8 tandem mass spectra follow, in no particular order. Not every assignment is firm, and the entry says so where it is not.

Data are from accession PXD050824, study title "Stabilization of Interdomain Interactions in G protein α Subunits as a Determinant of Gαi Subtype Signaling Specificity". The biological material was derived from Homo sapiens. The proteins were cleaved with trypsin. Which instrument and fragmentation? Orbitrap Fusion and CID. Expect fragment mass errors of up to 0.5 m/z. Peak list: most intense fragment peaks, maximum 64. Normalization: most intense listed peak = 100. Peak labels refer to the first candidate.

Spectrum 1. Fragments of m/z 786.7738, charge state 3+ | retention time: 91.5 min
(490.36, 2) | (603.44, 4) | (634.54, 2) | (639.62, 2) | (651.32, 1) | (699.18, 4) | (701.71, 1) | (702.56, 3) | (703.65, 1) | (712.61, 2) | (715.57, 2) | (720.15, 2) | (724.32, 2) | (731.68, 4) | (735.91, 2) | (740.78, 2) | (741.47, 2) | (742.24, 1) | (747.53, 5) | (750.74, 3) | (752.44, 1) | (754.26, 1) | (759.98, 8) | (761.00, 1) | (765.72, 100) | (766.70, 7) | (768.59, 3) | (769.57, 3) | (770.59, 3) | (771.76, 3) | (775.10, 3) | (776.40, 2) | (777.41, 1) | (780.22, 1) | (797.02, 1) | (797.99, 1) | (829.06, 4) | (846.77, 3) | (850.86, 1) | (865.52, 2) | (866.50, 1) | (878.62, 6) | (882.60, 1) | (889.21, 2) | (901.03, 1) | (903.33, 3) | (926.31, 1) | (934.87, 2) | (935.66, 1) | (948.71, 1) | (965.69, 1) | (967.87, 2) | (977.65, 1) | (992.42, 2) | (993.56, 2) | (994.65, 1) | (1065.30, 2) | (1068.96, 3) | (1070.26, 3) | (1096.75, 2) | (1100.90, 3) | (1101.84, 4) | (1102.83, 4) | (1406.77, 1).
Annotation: 490.36 [y2 +NK[TMT6plex]], 603.44 [y3 +L], 702.56 [y4 +V], 865.52 [y5 +Y], 993.56 [y7 +GA], 747.53 [b10(2+)], 829.06 [b11(2+) +Y], 878.62 [b12(2+) +V], 703.65 [y4 iso1], 866.50 [y5 iso1], 994.65 [y7 iso1]
Matches: {"[TMT6plex]-M[Oxidation]MSK[TMT6plex]PQTSGAYVLNK[TMT6plex]": 0.55, "[TMT6plex]-MM[Oxidation]SK[TMT6plex]PQTSGAYVLNK[TMT6plex]": 0.35}

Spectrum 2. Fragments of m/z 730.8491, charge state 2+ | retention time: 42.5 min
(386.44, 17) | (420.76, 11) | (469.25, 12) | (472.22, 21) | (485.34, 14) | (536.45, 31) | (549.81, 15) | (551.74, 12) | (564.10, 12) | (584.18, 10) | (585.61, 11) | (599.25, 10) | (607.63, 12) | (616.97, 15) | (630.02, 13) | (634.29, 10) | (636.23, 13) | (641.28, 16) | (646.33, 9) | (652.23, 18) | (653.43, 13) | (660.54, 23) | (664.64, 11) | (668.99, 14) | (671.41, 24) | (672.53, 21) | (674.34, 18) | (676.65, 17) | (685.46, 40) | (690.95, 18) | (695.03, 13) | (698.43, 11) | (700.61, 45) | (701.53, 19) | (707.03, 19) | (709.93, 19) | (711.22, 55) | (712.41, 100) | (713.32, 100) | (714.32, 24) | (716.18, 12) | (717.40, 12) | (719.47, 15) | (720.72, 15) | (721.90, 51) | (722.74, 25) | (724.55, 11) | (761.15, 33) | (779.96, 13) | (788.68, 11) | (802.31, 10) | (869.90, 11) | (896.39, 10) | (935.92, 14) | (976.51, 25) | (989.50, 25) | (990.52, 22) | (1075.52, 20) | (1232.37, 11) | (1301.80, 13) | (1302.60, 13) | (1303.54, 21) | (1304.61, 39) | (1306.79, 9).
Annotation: 472.22 [y3 +HC[Carbamidomethyl]R], 761.15 [y5 +C[Carbamidomethyl]E], 976.51 [y7 +SQ], 1075.52 [y8 +V], 386.44 [b2 +[TMT6plex]-GV], 485.34 [b3 +V], 700.61 [b5 +SQ], 989.50 [b7 +C[Carbamidomethyl]E], 584.18 [y4-17], 721.90 [prec-18(2+)], 701.53 [b5 iso1]
Matches: {"[TMT6plex]-GVVSQC[Carbamidomethyl]EHC[Carbamidomethyl]R": 0.90}

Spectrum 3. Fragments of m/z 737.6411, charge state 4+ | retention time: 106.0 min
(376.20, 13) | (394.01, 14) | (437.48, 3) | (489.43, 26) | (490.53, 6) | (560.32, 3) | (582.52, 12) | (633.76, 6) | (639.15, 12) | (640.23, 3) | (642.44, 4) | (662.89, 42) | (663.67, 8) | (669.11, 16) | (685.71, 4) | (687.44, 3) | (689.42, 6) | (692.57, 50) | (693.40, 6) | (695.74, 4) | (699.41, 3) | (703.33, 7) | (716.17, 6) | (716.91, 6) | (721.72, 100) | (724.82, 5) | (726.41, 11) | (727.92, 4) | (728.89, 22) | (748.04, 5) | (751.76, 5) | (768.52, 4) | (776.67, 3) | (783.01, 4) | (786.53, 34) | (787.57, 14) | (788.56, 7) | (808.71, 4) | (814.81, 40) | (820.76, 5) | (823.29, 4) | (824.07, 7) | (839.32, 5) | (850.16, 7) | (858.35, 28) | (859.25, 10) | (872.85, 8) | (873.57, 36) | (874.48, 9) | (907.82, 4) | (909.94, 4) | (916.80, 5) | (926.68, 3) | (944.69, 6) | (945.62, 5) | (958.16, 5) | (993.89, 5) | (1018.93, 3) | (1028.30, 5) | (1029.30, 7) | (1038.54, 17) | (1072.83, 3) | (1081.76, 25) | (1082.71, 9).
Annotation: 489.43 [y2 +IK[TMT6plex]], 689.42 [y4 +SL], 786.53 [y5 +P], 394.01 [y5(2+)], 873.57 [y6 +S], 944.69 [y7 +A], 872.85 [b15(2+)], 1081.76 [b20(2+)], 768.52 [y5-18], 560.32 [b4-18], 692.57 [b12-18(2+)], 376.20 [y1 or a2], 490.53 [y2 iso1], 787.57 [y5 iso1], 874.48 [y6 iso1]
Matches: {"[TMT6plex]-SSSSSSQPEHSAMLVSTAASPSLIK[TMT6plex]": 0.90}

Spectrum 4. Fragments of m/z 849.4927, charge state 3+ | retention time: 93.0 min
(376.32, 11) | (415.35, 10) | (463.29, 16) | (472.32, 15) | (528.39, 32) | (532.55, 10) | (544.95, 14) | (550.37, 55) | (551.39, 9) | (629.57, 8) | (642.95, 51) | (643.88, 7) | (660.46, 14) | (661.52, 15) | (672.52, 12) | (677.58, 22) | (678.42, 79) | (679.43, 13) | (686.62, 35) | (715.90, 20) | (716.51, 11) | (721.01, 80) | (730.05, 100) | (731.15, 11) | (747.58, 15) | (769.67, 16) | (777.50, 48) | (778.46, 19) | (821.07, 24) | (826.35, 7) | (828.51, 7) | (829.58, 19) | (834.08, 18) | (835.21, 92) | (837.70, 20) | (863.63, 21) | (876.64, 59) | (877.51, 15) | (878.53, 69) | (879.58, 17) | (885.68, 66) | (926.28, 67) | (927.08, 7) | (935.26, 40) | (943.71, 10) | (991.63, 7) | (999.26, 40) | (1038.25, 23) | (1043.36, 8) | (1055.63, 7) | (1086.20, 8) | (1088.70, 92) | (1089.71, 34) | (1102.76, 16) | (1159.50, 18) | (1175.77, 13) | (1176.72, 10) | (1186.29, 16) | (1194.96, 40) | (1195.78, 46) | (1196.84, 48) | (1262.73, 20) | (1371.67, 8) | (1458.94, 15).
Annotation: 376.32 [y1 +K[TMT6plex]], 463.29 [y2 +S], 550.37 [y3 +S], 678.42 [y4 +Q], 777.50 [y5 +V], 878.53 [y6 +T], 991.63 [y7 +I], 1088.70 [y8 +P], 544.95 [y8(2+)], 1175.77 [y9 +S], 1262.73 [y10 +S], 1038.25 [y15(2+)], 1102.76 [y16(2+) +E], 472.32 [b2 +[TMT6plex]-LE], 829.58 [b3 +K[TMT6plex]], 415.35 [b3(2+)], 1055.63 [b5 +PE], 528.39 [b5(2+)], 642.95 [b7(2+) +TQ], 1371.67 [b8 +S], 686.62 [b8(2+)], 1458.94 [b9 +S], 730.05 [b9(2+)], 835.21 [b11(2+) +PI], 885.68 [b12(2+) +T], 935.26 [b13(2+) +V], 999.26 [b14(2+) +Q], 1086.20 [b16(2+) +SS], 660.46 [y4-18], 677.58 [b8-18(2+)], 721.01 [b9-18(2+)], 769.67 [b10-18(2+)], 876.64 [b12-18(2+)], 926.28 [b13-18(2+)], 551.39 [y3 iso1], 679.43 [y4 iso1], 879.58 [y6 iso1], 1089.71 [y8 iso1], 1176.72 [y9 iso1]
Matches: {"[TMT6plex]-LEK[TMT6plex]PETQSSPITVQSSK[TMT6plex]": 0.99}

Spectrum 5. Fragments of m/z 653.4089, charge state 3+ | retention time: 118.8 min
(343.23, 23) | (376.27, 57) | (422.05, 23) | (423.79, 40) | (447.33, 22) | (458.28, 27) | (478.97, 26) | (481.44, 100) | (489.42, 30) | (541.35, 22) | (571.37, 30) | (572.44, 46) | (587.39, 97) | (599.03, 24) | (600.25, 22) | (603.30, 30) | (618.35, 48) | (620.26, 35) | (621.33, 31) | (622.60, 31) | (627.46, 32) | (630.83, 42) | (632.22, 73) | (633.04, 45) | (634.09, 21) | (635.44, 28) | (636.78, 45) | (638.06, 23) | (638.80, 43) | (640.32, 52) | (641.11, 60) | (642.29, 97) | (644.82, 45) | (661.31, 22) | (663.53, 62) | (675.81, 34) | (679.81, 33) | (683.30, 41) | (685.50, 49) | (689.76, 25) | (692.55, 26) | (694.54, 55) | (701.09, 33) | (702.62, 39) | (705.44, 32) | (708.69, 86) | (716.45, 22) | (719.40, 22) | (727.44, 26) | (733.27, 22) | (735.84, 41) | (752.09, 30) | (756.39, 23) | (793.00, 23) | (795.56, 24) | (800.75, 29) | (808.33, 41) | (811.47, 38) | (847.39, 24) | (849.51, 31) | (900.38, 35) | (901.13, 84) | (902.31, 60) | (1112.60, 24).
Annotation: 376.27 [y1 +K[TMT6plex]], 489.42 [y2 +L], 587.39 [y6(2+)], 694.54 [y8(2+) +TI], 752.09 [y9(2+) +D], 808.33 [y10(2+) +I], 343.23 [b1 +[TMT6plex]-L], 571.37 [b3 +ID], 1112.60 [b8], 735.84 [b9(2+) +K[TMT6plex]]
Matches: {"[TMT6plex]-LIDTIPDDK[TMT6plex]LK[TMT6plex]": 0.99}

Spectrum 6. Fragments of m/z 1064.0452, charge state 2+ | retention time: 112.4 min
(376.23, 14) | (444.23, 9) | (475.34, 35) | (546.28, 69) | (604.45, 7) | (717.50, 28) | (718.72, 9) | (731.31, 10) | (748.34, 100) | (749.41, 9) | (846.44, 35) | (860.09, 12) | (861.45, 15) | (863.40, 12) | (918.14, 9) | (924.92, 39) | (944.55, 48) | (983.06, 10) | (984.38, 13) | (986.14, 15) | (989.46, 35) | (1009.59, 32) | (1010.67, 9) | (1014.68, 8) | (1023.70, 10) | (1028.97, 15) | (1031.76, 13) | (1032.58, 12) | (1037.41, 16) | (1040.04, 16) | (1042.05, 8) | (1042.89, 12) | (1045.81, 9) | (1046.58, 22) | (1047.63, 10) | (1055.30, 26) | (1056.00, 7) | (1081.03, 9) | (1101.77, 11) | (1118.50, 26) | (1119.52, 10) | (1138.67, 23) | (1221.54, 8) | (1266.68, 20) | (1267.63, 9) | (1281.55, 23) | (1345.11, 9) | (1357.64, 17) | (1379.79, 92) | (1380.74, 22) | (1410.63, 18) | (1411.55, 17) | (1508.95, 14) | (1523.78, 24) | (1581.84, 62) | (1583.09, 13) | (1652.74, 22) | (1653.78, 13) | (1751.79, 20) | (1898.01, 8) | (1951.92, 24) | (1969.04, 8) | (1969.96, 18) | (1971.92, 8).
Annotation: 376.23 [y1 +K[TMT6plex]], 475.34 [y2 +V], 604.45 [y3 +E], 717.50 [y4 +L], 846.44 [y5 +E], 1009.59 [y6 +Y], 1138.67 [y7 +E], 1266.68 [y8 +Q], 1379.79 [y9 +L], 1581.84 [y11 +SD], 546.28 [b3 +[TMT6plex]-SND], 748.34 [b5 +SD], 861.45 [b6 +L], 989.46 [b7 +Q], 1118.50 [b8 +E], 1281.55 [b9 +Y], 1410.63 [b10 +E], 1523.78 [b11 +L], 1652.74 [b12 +E], 1751.79 [b13 +V], 731.31 [b5-17], 1055.30 [prec-18(2+)], 1056.00 [prec-17(2+)], 749.41 [b5 iso1], 1010.67 [y6 iso1], 1119.52 [b8 iso1], 1267.63 [y8 iso1], 1380.74 [y9 iso1], 1411.55 [b10 iso1], 1653.78 [b12 iso1]
Matches: {"[TMT6plex]-SNDSDLQEYELEVK[TMT6plex]": 0.99}

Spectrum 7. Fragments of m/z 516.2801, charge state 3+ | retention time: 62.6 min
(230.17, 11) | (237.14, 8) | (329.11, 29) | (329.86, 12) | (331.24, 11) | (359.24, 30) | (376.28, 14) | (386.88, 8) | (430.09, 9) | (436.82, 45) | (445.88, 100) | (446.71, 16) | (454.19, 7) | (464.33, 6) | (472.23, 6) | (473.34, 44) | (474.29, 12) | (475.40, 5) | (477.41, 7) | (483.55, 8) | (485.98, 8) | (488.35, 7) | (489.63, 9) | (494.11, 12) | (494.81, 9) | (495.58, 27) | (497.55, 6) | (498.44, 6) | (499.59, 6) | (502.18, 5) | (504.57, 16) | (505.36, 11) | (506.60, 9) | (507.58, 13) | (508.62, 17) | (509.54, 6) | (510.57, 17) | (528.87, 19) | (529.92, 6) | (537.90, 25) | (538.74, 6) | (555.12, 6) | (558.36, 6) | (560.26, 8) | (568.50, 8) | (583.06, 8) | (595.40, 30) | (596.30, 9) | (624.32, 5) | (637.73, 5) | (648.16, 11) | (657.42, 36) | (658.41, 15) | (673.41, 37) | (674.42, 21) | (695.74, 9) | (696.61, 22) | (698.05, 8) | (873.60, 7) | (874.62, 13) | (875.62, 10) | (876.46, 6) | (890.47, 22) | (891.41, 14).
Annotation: 376.28 [y1 +K[TMT6plex]], 473.34 [y2 +P], 237.14 [y2(2+)], 560.26 [y3 +S], 657.42 [y4 +P], 386.88 [y5(2+) +D], 454.19 [b2 +[TMT6plex]-SH], 890.47 [b6], 445.88 [b6(2+)], 494.11 [b7(2+) +P], 537.90 [b8(2+) +S], 359.24 [y1-17], 436.82 [b6-18(2+)], 528.87 [b8-18(2+)], 510.57 [prec-18(3+)], 474.29 [y2 iso1], 658.41 [y4 iso1], 891.41 [b6 iso1]
Matches: {"[TMT6plex]-SHSFSDPSPK[TMT6plex]": 0.99}

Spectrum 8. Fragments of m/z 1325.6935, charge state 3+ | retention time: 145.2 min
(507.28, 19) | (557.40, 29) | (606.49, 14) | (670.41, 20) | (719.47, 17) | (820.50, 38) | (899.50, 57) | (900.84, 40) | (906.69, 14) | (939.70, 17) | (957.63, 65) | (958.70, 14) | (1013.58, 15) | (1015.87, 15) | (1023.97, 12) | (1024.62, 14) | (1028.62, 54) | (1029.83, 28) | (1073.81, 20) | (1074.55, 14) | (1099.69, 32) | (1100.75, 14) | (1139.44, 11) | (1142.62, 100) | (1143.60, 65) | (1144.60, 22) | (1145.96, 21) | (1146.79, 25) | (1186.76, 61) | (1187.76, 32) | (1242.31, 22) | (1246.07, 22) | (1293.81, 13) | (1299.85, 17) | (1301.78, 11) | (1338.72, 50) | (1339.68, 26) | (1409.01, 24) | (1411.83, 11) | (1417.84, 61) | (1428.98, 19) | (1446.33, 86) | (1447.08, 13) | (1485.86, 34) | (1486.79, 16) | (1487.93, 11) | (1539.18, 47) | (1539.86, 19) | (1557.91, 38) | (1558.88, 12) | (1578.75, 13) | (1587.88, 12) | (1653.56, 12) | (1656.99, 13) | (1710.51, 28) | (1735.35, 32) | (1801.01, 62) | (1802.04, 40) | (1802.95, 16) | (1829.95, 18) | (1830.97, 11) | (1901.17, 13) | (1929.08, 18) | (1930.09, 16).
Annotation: 507.28 [y2 +MK[TMT6plex]], 606.49 [y3 +V], 719.47 [y4 +L], 820.50 [y5 +T], 957.63 [y6 +H], 1028.62 [y7 +A], 1099.69 [y8 +A], 1186.76 [y9 +S], 1299.85 [y10 +L], 1428.98 [y11 +E], 1557.91 [y12 +E], 1656.99 [y13 +V], 1801.01 [y15 +GS], 1023.97 [y17(2+) +FV], 1073.81 [y18(2+) +V], 1246.07 [y21(2+) +TQD], 1539.18 [y26(2+)], 1653.56 [y28(2+) +ND], 557.40 [b3 +[TMT6plex]-VLD], 670.41 [b4 +I], 899.50 [b6 +ND], 1013.58 [b7 +N], 1142.62 [b8 +E], 1485.86 [b11 +PVF], 1829.95 [b14 +TQD], 1929.08 [b15 +V], 1578.75 [b27(2+)], 1735.35 [b30(2+) +TLV], 1411.83 [y11-17], 1539.86 [y12-18], 1338.72 [b10 or b22(2+)], 958.70 [y6 iso1], 1100.75 [y8 iso1], 1143.60 [b8 iso1], 1187.76 [y9 iso1], 1486.79 [b11 iso1], 1802.04 [y15 iso1], 1830.97 [b14 iso1], 1930.09 [b15 iso1]
Matches: {"[TMT6plex]-VLDINDNEPVFTQDVFVGSVEELSAAHTLVMK[TMT6plex]": 0.99}